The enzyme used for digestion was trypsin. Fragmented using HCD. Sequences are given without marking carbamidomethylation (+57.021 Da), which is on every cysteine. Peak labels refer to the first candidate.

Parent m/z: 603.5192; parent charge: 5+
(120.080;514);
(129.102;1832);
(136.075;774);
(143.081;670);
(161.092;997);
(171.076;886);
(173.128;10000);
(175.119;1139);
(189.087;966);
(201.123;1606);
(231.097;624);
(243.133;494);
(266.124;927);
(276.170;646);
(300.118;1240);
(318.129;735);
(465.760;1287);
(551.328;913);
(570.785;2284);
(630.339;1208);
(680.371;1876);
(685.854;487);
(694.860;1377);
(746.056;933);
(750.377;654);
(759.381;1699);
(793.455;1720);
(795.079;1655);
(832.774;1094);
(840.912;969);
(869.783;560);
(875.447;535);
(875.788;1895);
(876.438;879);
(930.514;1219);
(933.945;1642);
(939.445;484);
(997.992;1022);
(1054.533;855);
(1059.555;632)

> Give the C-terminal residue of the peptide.
Arginine, written R.

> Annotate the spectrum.
ion	m/z
y1 +R	175.119
y4 +TFK	551.328
y4++	276.170
y5 +E	680.371
y6 +L	793.455
y7 +H	930.514
y7++	465.760
y8 +E	1059.555
y10++ +SL	630.339
y11++ +E	694.860
y12++ +E	759.381
y13++ +Y	840.912
y14++ +A	876.438
y15++ +N(deam)	933.945
y16++ +K	997.992
y17++ +L	1054.533
y18+++ +K	746.056
y19+++ +F	795.079
y20+++ +L	832.774
y21+++ +E	875.788
b2 +SL	201.123
y11-H2O++	685.854
y12-H2O++	750.377
a2	173.128
int(ST-CO)	161.092
int(ST-H2O)	171.076
int(ST)	189.087
int(TE)	231.097
int(EL)	243.133
int(STE-H2O)	300.118
int(STE)	318.129
imm(F)	120.080
imm(Y)	136.075

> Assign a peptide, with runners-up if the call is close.
  SLSTELFKLKN(deam)AYEESLEHLETFKR: high

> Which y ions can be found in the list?
y1, y4, y5, y6, y7, y8, y10, y11, y12, y13, y14, y15, y16, y17, y18, y19, y20 and y21.

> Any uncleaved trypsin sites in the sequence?
The sequence shows 3: after K8, K10 and K24.